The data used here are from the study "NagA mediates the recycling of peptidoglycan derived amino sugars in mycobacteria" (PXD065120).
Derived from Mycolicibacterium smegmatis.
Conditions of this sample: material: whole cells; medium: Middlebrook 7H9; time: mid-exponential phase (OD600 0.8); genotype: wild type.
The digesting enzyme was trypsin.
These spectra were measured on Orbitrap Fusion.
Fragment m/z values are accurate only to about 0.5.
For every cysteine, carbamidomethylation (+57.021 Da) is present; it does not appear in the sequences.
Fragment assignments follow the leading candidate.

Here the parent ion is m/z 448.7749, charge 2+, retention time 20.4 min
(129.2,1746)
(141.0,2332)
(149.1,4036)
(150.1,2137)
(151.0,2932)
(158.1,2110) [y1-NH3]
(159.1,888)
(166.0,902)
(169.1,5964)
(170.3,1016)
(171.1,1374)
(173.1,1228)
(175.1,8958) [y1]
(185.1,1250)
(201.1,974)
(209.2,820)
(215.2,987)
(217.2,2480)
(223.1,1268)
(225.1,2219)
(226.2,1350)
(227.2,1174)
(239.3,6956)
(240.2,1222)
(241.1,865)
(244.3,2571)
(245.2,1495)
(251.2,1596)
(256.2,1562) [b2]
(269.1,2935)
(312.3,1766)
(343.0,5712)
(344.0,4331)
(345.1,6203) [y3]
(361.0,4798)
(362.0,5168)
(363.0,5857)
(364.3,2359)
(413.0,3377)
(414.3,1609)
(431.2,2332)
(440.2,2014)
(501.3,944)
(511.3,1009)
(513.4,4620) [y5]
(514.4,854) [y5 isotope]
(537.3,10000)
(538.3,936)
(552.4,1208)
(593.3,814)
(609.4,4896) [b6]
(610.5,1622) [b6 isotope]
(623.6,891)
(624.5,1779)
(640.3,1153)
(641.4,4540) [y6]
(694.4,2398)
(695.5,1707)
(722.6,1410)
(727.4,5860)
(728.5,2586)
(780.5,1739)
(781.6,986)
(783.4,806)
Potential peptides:
  VRQPAGIR - firm, 99%
Modified residues: none; Formula: C38H69N15O10; Error: +0.1 ppm; Backbone bonds with an ion: 5 of 7; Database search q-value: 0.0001; Observed mass: 895.535 Da; Order not shown by the fragments: V1-R2, P4-A5